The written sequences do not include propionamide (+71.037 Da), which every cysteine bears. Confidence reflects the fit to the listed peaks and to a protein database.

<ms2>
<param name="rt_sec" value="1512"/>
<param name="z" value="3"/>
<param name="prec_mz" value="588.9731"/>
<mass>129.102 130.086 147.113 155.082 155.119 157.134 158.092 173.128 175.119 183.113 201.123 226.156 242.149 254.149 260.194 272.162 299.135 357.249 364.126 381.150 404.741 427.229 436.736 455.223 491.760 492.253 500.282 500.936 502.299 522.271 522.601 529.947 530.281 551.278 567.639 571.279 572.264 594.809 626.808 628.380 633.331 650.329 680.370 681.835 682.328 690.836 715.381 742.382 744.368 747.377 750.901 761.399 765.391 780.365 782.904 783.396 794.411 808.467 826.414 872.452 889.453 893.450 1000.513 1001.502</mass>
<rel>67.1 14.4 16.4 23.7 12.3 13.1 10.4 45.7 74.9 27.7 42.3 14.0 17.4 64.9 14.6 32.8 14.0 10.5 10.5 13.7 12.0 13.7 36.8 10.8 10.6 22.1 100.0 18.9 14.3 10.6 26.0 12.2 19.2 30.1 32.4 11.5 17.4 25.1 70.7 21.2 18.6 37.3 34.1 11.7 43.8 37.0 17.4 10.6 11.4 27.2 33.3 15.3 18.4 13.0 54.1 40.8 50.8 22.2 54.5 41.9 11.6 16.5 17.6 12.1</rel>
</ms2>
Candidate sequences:
  LSAIQHDQPM(ox)KPLDR: confident
Modified residues: oxidation on M10
Chemical formula: C75H125N23O24S
Calculated monoisotopic mass: 1763.8989 Da
Precursor error: -0.8 ppm
Bond coverage: 11 of 14
Precursor neutral mass: 1763.897 Da
Fragment ions: y1-NH3 at 158.092 | a2 at 173.128 | y1 at 175.119 | b2-H2O at 183.113 | b2 at 201.123 | internal-KP at 226.156 | internal-IQ at 242.149 | b3-H2O at 254.149 | b3 at 272.162 | internal-QHD at 381.150 | y7-CH4SO++ at 404.741 | y7++ at 436.736 | y8-H2O++ at 491.760 | y8-NH3++ at 492.253 | y4 at 500.282 | y13+++ at 522.271 | y14+++ at 551.278 | precursor-CH4SO+++ at 567.639 | y10-CH4SO++ at 594.809 | y10++ at 626.808 | y5 at 628.380 | b11++ at 633.331 | b12++ at 681.835 | y11-NH3++ at 682.328 | y11++ at 690.836 | y12-CH4SO++ at 715.381 | y12++ at 747.377 | y13-CH4SO++ at 750.901 | b7 at 765.391 | y13++ at 782.904 | y14-CH4SO++ at 794.411 | y7-CH4SO at 808.467 | y14++ at 826.414 | y7 at 872.452 | b8 at 893.450 | y8 at 1000.513

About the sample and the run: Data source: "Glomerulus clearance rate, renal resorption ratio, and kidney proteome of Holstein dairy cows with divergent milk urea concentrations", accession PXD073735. This one is from Bos taurus. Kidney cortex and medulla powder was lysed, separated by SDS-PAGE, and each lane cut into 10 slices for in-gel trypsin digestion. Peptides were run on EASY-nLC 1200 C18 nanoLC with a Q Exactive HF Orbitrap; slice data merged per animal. Digested with trypsin. Instrument for these spectra: Q Exactive HF.